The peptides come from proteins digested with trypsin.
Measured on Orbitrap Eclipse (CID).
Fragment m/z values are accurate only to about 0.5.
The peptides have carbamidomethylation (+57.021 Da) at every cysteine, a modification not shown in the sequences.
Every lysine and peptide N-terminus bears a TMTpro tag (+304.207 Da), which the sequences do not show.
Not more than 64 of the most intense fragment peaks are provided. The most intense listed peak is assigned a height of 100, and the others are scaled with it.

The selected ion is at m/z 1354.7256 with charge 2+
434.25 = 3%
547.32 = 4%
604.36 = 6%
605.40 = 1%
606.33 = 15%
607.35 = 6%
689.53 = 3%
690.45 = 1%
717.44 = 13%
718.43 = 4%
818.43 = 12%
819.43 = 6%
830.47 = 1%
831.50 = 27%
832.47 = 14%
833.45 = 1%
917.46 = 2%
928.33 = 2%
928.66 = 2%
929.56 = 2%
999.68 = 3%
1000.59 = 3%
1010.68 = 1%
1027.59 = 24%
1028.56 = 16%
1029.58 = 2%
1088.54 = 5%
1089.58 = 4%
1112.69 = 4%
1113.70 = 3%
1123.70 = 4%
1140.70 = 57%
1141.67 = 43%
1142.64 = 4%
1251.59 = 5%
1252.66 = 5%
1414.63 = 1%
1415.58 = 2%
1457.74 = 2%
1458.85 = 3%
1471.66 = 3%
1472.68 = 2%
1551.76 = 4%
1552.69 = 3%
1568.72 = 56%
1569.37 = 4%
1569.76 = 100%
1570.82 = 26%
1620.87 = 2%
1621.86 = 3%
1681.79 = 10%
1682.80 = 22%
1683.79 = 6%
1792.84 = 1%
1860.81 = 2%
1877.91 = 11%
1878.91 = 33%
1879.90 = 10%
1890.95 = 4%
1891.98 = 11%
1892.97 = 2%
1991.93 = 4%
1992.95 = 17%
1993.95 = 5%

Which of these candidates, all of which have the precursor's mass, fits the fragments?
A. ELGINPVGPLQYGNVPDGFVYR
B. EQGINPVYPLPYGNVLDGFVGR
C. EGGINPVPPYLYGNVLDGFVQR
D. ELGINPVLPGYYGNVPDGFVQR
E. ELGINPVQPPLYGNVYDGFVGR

D
Ion types: b and y; matched: 12 for A, 3 for B, 3 for C, 22 for D and 12 for E.

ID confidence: very strong, 99%
Ions assigned: 434.25 = b(1), 547.32 = b(2), 604.36 = b(3), 605.40 = b(3) 13C, 606.33 = y(5), 607.35 = y(5) 13C, 689.53 = a(4), 717.44 = b(4), 718.43 = b(4) 13C, 818.43 = y(7), 819.43 = y(7) 13C, 831.50 = b(5), 832.47 = b(5) 13C, 917.46 = y(8), 999.68 = a(7), 1027.59 = b(7), 1028.56 = b(7) 13C, 1088.54 = y(10), 1089.58 = y(10) 13C, 1112.69 = a(8), 1123.70 = b(8)-NH3, 1140.70 = b(8), 1141.67 = b(8) 13C, 1251.59 = y(11), 1414.63 = y(12), 1457.74 = b(11), 1471.66 = y(13), 1472.68 = y(13) 13C, 1551.76 = y(14)-NH3, 1552.69 = y(14)-NH3 13C, 1568.72 = y(14), 1620.87 = b(12), 1681.79 = y(15), 1877.91 = y(17), 1890.95 = b(15), 1991.93 = y(18)